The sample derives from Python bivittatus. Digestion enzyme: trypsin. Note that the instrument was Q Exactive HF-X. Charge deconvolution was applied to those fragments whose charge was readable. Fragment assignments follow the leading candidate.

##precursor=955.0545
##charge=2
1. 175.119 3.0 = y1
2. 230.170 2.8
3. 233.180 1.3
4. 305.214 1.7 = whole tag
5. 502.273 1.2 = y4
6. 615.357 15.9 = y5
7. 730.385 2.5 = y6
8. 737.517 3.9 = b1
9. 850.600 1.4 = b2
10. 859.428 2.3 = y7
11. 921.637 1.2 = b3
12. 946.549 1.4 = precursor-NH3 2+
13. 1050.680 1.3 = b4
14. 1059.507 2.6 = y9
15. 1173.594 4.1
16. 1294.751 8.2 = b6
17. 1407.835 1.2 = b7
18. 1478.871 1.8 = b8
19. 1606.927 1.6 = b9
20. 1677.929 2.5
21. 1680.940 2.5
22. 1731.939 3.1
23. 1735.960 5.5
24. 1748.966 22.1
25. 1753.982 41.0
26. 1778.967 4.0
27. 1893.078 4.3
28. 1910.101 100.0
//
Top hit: (+304.21)-K(+304.21)LAEEDLAQQR [high]
PTMs: a TMTpro tag on the N-terminus and a TMTpro tag on K1
Molecular formula: C70[13C]14H143N19[15N]4O26
Precursor mass error: +1.0 ppm
Matched intensity: 21%
Backbone bonds with an ion: 10 of 10
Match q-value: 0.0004
Protein match: Plectin isoform X1 (LOC103048428, A0A9F3QTW4)
Protein positions: 2295-2305
Organism: Python bivittatus
Precursor neutral mass: 1908.094 Da
Residues the ladder does not order: none